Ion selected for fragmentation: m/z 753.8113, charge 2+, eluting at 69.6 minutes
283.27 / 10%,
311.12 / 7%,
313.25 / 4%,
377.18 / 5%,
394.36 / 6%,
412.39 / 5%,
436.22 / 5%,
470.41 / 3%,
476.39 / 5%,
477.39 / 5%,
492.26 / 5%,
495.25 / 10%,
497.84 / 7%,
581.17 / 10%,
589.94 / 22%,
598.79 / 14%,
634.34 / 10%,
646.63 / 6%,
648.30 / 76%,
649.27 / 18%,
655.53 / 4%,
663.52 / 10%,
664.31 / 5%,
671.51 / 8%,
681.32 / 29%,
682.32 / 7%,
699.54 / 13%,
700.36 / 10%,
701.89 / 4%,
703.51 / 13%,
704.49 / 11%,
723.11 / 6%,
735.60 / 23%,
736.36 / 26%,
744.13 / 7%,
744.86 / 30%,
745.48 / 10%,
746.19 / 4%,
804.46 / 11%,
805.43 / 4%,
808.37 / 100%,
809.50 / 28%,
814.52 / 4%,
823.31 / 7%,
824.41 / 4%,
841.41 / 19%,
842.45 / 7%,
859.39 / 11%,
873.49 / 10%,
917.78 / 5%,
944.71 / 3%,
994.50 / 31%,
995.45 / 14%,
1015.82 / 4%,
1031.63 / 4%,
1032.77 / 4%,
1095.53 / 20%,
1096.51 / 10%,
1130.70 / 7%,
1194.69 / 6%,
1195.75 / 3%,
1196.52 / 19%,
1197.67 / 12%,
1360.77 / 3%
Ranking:
1) FYTTWC(+57.02)PDC(+57.02)TR, confident
Monoisotopic mass: 1505.6068 Da
Precursor mass error: +0.8 ppm
Share of listed intensity explained: 64%
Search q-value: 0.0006
Organism: Thermaerobacillus caldiproteolyticus
Precursor neutral mass: 1505.608 Da
Assignments: a2 283.27, b2 311.12, b3-H2O 394.36, b3 412.39, y3 436.22, b4-H2O 495.25, y7^2+ 497.84, y9-H2O^2+ 589.94, y9^2+ 598.79, y5 648.30, y5 13C 649.27, b5-H2O 681.32, b5-H2O 13C 682.32, prec-H2O^2+ 744.86, y6 808.37, y6 13C 809.50, b6-H2O 841.41, b6-H2O 13C 842.45, b6 859.39, y7 994.50, y7 13C 995.45, y8 1095.53, y8 13C 1096.51, y9 1196.52, y9 13C 1197.67

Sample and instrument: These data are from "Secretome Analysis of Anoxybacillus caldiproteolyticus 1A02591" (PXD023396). Sample source (organism): Thermaerobacillus caldiproteolyticus. Recorded for this sample: strain: 1A02591; material: culture supernatant (secretome); medium: casein medium (0.3% casein, 0.2% yeast extract, artificial seawater, pH 7.5); time: 12 h growth at 55°C; extract: TCA/acetone precipitated proteins, trypsin digest; genome: JAEILW000000000. Proteins were digested with trypsin. Instrument: LTQ Orbitrap Elite (fragmentation by CID). Expect fragment mass errors of up to 0.5 m/z.